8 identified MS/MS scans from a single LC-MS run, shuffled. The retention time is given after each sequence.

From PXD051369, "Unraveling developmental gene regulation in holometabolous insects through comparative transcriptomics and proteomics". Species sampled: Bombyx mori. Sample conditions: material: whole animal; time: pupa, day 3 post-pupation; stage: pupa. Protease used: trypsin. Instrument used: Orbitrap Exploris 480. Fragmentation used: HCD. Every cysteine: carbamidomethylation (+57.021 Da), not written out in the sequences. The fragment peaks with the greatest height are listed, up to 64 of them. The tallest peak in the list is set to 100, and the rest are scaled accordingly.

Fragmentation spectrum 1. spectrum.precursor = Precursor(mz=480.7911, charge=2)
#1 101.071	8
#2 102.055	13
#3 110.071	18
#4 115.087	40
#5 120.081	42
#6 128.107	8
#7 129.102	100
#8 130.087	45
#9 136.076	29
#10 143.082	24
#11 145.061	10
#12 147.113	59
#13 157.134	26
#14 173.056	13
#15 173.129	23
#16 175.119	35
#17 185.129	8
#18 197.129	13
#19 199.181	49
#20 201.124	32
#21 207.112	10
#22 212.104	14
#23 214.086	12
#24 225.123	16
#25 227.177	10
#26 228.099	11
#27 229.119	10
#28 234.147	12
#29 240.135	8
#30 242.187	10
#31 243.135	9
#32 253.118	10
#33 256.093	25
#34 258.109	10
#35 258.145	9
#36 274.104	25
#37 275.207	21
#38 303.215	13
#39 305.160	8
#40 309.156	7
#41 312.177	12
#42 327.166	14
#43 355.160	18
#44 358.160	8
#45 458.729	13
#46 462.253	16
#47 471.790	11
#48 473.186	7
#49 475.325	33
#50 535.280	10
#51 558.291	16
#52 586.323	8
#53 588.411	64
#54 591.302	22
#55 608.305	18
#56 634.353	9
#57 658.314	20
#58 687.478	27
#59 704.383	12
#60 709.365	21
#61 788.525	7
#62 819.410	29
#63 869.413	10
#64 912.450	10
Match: DGTVISLKK
Conf.: confident
Assignments: 147.113 (y1); 275.207 (y2); 475.325 (y4); 588.411 (y5); 687.478 (y6); 788.525 (y7); 173.056 (b2); 274.104 (b3); 129.102 (y1-H2O); 130.087 (y1-NH3); 256.093 (b3-H2O); 355.160 (b4-H2O); 145.061 (a2); 471.790 (p-H2O^2); 240.135 (internal-GTV-H2O); 258.145 (internal-GTV)
Recorded at 46.9 min

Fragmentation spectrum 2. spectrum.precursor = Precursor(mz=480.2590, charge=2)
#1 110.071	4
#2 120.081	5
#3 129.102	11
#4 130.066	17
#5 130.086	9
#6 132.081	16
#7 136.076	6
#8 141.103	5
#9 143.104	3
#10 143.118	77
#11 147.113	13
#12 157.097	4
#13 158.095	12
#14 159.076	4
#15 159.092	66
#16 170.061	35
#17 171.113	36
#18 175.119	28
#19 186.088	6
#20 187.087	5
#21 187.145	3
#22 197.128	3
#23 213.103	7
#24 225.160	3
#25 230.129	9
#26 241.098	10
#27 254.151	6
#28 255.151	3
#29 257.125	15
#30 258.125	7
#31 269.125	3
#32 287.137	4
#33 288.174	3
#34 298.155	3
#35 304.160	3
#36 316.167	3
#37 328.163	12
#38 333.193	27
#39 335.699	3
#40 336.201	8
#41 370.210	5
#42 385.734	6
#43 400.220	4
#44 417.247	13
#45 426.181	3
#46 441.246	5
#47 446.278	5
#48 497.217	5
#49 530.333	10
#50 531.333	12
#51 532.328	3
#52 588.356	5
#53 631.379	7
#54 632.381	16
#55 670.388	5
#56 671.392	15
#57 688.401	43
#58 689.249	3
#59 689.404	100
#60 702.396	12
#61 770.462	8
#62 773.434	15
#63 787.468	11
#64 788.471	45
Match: WANAAIWK
Conf.: confident
Assignments: 147.113 (y1); 333.193 (y2); 446.278 (y3); 588.356 (y5); 702.396 (y6); 773.434 (y7); 258.125 (b2); 129.102 (y1-H2O); 130.086 (y1-NH3); 316.167 (y2-NH3); 426.181 (b4-NH3); 497.217 (b5-NH3); 230.129 (a2); 257.125 (internal-ANA); 328.163 (internal-ANAA); 370.210 (internal-NAAI); 159.092 (imm(W))
Apparently also in the isolation window: GLVGTIIER, charge 2, m/z 479.29; its peaks: 171.113 (b2); 175.119 (y1); 304.160 (y2); 417.247 (y3); 530.333 (y4); 631.379 (y5); 688.401 (y6); 787.468 (y7)
Recorded at 71.1 min

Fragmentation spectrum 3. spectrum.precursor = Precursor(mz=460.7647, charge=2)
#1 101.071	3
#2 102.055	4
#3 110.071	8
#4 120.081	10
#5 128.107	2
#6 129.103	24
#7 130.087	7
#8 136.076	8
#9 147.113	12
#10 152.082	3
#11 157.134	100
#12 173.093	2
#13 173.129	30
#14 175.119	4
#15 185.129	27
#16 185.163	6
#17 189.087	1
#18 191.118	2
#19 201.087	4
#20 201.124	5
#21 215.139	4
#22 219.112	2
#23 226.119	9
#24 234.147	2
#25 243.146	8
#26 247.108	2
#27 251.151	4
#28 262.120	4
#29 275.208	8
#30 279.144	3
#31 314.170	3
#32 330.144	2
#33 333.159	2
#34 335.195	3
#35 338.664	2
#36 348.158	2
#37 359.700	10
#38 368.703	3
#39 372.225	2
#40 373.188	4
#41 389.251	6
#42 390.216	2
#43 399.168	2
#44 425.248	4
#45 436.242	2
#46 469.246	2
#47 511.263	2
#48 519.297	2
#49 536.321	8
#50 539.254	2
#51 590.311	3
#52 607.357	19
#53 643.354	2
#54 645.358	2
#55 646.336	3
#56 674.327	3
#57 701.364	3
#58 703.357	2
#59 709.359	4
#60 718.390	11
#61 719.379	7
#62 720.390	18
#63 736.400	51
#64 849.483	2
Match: AIEAFNKK
Conf.: confident
Assignments: 147.113 (y1); 275.208 (y2); 389.251 (y3); 536.321 (y4); 607.357 (y5); 736.400 (y6); 368.703 (y6^2); 849.483 (y7); 425.248 (y7^2); 185.129 (b2); 314.170 (b3); 129.103 (y1-H2O); 130.087 (y1-NH3); 372.225 (y3-NH3); 519.297 (y4-NH3); 718.390 (y6-H2O); 719.379 (y6-NH3); 359.700 (y6-H2O^2); 157.134 (a2); 173.093 (internal-EA-CO); 191.118 (internal-AF-CO); 201.087 (internal-EA); 219.112 (internal-AF); 243.146 (internal-NK); 262.120 (internal-FN); 330.144 (internal-EAF-H2O); 333.159 (internal-AFN); 348.158 (internal-EAF); 390.216 (internal-FNK); 102.055 (imm(E)); 120.081 (imm(F))
Recorded at 31.3 min

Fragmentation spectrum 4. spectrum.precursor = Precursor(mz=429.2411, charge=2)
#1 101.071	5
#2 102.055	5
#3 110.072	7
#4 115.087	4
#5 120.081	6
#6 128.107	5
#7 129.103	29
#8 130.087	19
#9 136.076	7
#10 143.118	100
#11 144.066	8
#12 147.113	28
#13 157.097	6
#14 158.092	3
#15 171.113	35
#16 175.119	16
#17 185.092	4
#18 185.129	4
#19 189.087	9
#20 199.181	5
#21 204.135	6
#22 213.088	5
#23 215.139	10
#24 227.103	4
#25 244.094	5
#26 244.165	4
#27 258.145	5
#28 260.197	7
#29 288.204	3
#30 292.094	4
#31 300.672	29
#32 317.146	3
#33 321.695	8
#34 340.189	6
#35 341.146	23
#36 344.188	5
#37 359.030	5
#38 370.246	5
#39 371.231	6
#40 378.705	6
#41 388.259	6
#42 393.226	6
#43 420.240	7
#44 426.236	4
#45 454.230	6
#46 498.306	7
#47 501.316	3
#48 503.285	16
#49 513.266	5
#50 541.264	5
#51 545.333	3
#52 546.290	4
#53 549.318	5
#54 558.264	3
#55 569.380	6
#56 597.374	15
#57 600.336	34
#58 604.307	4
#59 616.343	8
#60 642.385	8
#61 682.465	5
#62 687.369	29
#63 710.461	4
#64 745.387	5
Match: GLSPDQIK
Conf.: confident
Assignments: 147.113 (y1); 260.197 (y2); 388.259 (y3); 503.285 (y4); 600.336 (y5); 300.672 (y5^2); 687.369 (y6); 344.188 (y6^2); 171.113 (b2); 258.145 (b3); 129.103 (y1-H2O); 130.087 (y1-NH3); 370.246 (y3-H2O); 371.231 (y3-NH3); 143.118 (a2); 420.240 (p-H2O^2); 157.097 (internal-SP-CO); 185.092 (internal-SP); 213.088 (internal-PD); 244.094 (internal-DQ); 341.146 (internal-PDQ); 454.230 (internal-PDQI); 101.071 (imm(Q))
Recorded at 43.3 min

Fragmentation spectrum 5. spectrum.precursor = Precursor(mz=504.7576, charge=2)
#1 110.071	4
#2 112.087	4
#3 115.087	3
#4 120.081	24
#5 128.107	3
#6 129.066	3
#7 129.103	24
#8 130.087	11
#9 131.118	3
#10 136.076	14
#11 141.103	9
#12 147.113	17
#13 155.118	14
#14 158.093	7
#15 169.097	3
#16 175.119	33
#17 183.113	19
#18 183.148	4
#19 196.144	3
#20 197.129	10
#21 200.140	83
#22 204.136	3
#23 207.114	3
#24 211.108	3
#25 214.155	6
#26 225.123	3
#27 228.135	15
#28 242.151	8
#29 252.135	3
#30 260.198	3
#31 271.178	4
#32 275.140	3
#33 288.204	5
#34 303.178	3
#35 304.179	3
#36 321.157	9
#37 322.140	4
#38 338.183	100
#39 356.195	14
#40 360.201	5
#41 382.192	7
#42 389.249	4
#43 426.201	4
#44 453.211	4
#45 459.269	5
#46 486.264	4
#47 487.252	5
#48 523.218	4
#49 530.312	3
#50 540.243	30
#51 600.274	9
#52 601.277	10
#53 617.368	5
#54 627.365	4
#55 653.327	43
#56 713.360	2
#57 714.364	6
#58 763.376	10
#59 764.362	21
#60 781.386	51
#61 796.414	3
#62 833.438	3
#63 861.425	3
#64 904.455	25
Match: NLQISDYR
Conf.: confident
Assignments: 175.119 (y1); 338.183 (y2); 453.211 (y3); 540.243 (y4); 653.327 (y5); 781.386 (y6); 228.135 (b2); 356.195 (b3); 158.093 (y1-NH3); 321.157 (y2-NH3); 523.218 (y4-NH3); 763.376 (y6-H2O); 764.362 (y6-NH3); 382.192 (y6-H2O^2); 211.108 (b2-NH3); 200.140 (a2); 214.155 (internal-LQ-CO); 242.151 (internal-LQ); 112.087 (imm(R-NH3)); 136.076 (imm(Y))
Recorded at 52.3 min

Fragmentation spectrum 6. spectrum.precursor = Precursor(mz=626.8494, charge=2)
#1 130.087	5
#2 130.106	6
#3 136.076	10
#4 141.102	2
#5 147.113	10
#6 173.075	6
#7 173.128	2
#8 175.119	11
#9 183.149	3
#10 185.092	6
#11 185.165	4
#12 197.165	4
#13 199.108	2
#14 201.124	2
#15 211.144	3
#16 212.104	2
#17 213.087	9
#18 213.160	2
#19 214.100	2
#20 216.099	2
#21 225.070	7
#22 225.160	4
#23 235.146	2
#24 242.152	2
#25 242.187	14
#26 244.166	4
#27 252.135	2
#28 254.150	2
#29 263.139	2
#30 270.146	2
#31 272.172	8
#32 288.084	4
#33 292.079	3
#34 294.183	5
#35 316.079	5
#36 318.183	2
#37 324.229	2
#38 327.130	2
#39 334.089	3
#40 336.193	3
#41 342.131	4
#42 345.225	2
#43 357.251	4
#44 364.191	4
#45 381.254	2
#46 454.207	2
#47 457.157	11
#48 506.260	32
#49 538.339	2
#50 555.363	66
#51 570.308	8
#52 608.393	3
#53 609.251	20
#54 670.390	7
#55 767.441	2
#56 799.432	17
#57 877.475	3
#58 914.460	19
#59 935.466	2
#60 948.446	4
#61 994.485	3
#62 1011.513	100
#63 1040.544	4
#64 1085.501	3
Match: LKPDEDPLGIR
Conf.: confident
Assignments: 175.119 (y1); 345.225 (y3); 555.363 (y5); 670.390 (y6); 799.432 (y7); 914.460 (y8); 1011.513 (y9); 506.260 (y9^2); 570.308 (y10^2); 242.187 (b2); 538.339 (y5-NH3); 994.485 (y9-NH3); 225.160 (b2-NH3); 183.149 (internal-PL-CO); 185.092 (internal-PD-CO); 211.144 (internal-PL); 213.087 (internal-PD); 342.131 (internal-PDE); 381.254 (internal-PLGI); 457.157 (internal-PDED)
Recorded at 60.2 min

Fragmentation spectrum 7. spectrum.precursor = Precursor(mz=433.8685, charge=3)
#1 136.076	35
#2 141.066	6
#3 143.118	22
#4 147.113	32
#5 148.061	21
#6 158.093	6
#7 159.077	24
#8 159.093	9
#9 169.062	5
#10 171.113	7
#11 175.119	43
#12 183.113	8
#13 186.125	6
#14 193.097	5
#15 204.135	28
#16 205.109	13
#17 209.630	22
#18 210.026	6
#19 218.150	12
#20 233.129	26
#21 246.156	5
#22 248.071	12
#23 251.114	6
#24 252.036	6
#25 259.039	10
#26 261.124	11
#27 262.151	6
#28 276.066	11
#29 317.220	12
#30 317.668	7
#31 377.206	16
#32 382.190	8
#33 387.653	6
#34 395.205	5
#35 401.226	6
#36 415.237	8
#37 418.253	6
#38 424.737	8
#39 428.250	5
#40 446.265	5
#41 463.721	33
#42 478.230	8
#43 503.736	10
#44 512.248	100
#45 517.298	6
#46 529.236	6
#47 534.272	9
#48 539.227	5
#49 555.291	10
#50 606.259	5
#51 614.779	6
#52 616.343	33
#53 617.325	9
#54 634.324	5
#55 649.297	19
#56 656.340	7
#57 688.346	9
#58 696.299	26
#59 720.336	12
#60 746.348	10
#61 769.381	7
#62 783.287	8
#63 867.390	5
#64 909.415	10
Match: ASDHGAEDAEIGK
Conf.: fairly confident
Assignments: 147.113 (y1); 204.135 (y2); 317.220 (y3); 446.265 (y4); 517.298 (y5); 614.779 (y12^2); 159.077 (b2); 539.227 (b6); 783.287 (b8); 186.125 (y2-H2O); 428.250 (y4-H2O); 606.259 (y12-NH3^2); 141.066 (b2-H2O)
Recorded at 25.0 min

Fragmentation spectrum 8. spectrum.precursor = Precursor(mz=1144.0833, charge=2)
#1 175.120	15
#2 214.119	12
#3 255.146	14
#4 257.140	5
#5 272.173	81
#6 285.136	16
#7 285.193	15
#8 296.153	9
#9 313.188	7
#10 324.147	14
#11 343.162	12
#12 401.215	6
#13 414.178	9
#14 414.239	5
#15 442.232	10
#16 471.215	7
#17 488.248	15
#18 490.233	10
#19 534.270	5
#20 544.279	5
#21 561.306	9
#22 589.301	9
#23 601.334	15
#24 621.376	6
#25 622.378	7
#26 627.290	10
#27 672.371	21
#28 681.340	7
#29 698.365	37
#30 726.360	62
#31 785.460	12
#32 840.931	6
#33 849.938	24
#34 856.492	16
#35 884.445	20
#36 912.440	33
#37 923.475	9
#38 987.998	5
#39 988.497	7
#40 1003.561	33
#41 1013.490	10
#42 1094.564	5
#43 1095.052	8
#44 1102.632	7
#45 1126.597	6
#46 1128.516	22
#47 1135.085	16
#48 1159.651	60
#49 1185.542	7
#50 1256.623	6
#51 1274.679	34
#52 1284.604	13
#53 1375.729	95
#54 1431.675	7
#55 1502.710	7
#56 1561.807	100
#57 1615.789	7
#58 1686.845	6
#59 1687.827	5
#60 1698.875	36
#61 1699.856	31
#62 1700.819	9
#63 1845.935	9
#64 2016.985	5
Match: VGGVEFHWTDGVFALALSEPR
Conf.: confident
Assignments: 175.120 (y1); 272.173 (y2); 401.215 (y3); 488.248 (y4); 601.334 (y5); 672.371 (y6); 785.460 (y7); 856.492 (y8); 1003.561 (y9); 1102.632 (y10); 1159.651 (y11); 1274.679 (y12); 1375.729 (y13); 1561.807 (y14); 1698.875 (y15); 849.938 (y15^2); 1845.935 (y16); 923.475 (y16^2); 987.998 (y17^2); 214.119 (b3); 313.188 (b4); 442.232 (b5); 589.301 (b6); 726.360 (b7); 912.440 (b8); 1013.490 (b9); 1128.516 (b10); 1185.542 (b11); 1284.604 (b12); 1431.675 (b13); 1502.710 (b14); 1615.789 (b15); 1686.845 (b16); 255.146 (y2-NH3); 840.931 (y15-H2O^2); 285.193 (a4); 414.239 (a5); 561.306 (a6); 698.365 (a7); 884.445 (a8); 1135.085 (p-H2O^2); 257.140 (internal-FH-CO); 285.136 (internal-FH); 296.153 (internal-HW-CO); 324.147 (internal-HW); 343.162 (internal-GGVE); 414.178 (internal-EFH); 471.215 (internal-FHW); 988.497 (y17^2 13C)
Recorded at 113.2 min